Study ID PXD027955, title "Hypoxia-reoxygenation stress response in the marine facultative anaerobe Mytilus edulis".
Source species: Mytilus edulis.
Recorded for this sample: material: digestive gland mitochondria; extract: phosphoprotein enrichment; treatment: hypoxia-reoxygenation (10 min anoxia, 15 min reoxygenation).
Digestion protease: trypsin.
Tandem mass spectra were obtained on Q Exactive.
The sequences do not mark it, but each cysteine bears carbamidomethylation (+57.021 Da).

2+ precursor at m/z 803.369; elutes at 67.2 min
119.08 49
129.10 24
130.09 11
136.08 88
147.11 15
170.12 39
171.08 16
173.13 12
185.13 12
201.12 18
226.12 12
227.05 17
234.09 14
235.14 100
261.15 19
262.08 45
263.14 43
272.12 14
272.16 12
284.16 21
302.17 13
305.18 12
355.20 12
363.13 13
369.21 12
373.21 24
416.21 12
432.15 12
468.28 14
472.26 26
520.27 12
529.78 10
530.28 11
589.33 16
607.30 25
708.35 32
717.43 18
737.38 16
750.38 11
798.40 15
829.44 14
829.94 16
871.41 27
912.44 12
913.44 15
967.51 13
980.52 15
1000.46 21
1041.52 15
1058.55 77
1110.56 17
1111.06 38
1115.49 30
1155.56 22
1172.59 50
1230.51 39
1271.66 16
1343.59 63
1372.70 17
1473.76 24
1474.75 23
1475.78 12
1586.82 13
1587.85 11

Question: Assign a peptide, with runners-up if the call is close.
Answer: {"YVLDDEYTSSQGTK": "99%"}

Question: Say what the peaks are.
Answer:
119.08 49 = ?
129.10 24 = y1-H2O
130.09 11 = y1-NH3
136.08 88 = Y immonium
147.11 15 = y1
170.12 39 = ?
171.08 16 = ?
173.13 12 = ?
185.13 12 = ?
201.12 18 = ?
226.12 12 = ?
227.05 17 = ?
234.09 14 = ?
235.14 100 = a2
261.15 19 = ?
262.08 45 = ?
263.14 43 = b2
272.12 14 = ?
272.16 12 = ?
284.16 21 = ?
302.17 13 = ?
305.18 12 = y3
355.20 12 = ?
363.13 13 = ?
369.21 12 = ?
373.21 24 = ?
416.21 12 = y4-NH3
432.15 12 = ?
468.28 14 = ?
472.26 26 = ?
520.27 12 = y5
529.78 10 = ?
530.28 11 = ?
589.33 16 = ?
607.30 25 = y6
708.35 32 = y7
717.43 18 = ?
737.38 16 = ?
750.38 11 = ?
798.40 15 = ?
829.44 14 = ?
829.94 16 = ?
871.41 27 = y8
912.44 12 = ?
913.44 15 = ?
967.51 13 = ?
980.52 15 = ?
1000.46 21 = y9
1041.52 15 = ?
1058.55 77 = ?
1110.56 17 = ?
1111.06 38 = ?
1115.49 30 = y10
1155.56 22 = ?
1172.59 50 = ?
1230.51 39 = y11
1271.66 16 = ?
1343.59 63 = y12
1372.70 17 = ?
1473.76 24 = ?
1474.75 23 = ?
1475.78 12 = ?
1586.82 13 = ?
1587.85 11 = ?